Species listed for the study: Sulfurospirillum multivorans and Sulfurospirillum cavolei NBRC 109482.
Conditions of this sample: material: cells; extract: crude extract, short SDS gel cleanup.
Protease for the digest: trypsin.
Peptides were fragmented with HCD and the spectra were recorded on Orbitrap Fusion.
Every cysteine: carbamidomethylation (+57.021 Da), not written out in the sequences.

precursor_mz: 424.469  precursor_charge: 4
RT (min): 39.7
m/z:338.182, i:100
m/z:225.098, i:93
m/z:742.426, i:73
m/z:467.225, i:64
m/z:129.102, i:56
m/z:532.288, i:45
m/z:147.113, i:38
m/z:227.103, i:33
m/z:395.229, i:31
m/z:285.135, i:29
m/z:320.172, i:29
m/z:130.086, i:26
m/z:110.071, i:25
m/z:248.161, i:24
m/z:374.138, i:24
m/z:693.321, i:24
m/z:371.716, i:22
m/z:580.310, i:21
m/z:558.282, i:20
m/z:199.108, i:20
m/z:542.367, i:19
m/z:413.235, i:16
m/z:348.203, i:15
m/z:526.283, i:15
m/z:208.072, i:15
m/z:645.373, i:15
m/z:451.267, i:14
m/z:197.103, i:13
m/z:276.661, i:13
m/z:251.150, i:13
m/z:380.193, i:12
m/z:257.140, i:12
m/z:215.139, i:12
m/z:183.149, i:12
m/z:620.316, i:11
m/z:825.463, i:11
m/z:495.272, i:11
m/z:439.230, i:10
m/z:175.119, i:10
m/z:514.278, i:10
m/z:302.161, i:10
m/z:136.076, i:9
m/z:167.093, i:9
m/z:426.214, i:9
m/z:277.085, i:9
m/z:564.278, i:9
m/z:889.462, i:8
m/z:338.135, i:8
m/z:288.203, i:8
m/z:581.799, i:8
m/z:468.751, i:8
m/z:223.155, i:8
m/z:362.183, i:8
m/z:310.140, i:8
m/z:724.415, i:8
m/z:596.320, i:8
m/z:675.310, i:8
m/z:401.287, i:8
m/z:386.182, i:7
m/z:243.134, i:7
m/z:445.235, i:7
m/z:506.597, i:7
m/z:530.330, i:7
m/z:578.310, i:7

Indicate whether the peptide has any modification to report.
Yes, it bears oxidation on M8.

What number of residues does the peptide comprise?
Residue count: 14.

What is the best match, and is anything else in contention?
LSHIEPEM[Oxidation]PLHFTK, probability 0.99

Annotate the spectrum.
Imm-H at 110.071; y1-H2O at 129.102; y1-NH3 at 130.086; y1 at 147.113; internal SH-CO at 197.103; internal EP-CO at 199.108; internal IE-CO at 215.139; internal HI-CO at 223.155; internal SH at 225.098; internal EP at 227.103; internal IE at 243.134; y2 at 248.161; internal HI at 251.150; internal HF-CO at 257.140; internal EM[Oxidation] at 277.085; internal HF at 285.135; b3-H2O at 320.172; b3 at 338.182; internal PLH at 348.203; internal HIE-H2O at 362.183; y6(2+) at 371.716; internal PEM[Oxidation] at 374.138; internal HIE at 380.193; internal HFT at 386.182; y3 at 395.229; y7-CH4SO(2+) at 413.235; y7(2+) at 445.235; b4 at 451.267; internal SHIE at 467.225; internal PLHF at 495.272; y4-H2O at 514.278; y9-CH4SO(2+) at 526.283; y4 at 532.288; y9(2+) at 558.282; b5 at 580.310; internal PLHFT at 596.320; y5 at 645.373; y6-H2O at 724.415; y6 at 742.426; y7-CH4SO at 825.463; y7 at 889.462

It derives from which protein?
D-lactate dehydrogenase (cytochrome) (SMUL_0787, A0AA86DYV9, Sulfurospirillum multivorans), residues 357 to 370.